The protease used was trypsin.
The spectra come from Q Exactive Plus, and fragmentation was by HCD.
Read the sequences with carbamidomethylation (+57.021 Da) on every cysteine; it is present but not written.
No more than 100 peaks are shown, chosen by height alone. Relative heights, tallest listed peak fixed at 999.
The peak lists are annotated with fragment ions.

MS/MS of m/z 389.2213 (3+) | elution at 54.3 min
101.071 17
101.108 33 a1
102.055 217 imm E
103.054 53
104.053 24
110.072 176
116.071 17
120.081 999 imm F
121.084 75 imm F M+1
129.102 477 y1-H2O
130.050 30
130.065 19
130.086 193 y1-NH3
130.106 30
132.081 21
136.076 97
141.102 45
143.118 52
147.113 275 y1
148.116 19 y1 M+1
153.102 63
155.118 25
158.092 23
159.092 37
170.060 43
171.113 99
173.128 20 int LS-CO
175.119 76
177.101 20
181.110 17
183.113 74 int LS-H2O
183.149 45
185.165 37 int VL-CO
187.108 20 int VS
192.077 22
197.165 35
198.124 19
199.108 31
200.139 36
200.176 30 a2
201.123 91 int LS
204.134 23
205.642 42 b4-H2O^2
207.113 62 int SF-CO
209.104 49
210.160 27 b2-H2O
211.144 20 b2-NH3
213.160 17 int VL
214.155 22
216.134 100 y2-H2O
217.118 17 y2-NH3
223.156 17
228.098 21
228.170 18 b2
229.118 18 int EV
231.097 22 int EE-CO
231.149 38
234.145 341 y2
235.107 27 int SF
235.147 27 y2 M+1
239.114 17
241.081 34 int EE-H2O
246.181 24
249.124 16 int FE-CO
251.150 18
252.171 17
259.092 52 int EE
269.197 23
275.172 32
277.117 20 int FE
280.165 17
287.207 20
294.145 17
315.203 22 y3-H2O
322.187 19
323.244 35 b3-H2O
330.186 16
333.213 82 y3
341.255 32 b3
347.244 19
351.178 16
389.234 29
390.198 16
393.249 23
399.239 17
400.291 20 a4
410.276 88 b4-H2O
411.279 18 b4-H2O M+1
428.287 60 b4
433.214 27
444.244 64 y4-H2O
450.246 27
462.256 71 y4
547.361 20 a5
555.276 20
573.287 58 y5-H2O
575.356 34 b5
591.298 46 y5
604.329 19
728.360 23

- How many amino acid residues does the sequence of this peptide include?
  Peptide length = 10 residues.

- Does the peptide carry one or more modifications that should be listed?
  No, none.

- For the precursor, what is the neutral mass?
  Mass (neutral) 1164.642 Da, computed as (m/z − 1.00728) × 3.

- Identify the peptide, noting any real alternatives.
  KVLSFEEVSK (prob. 99%)

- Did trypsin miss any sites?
  1 (after K1).

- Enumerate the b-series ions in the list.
  b2, b3, b4 and b5.

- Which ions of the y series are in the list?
  y1, y2, y3, y4 and y5.

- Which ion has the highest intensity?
  For m/z 120.081, the assignment is imm F: the immonium ion of phenylalanine.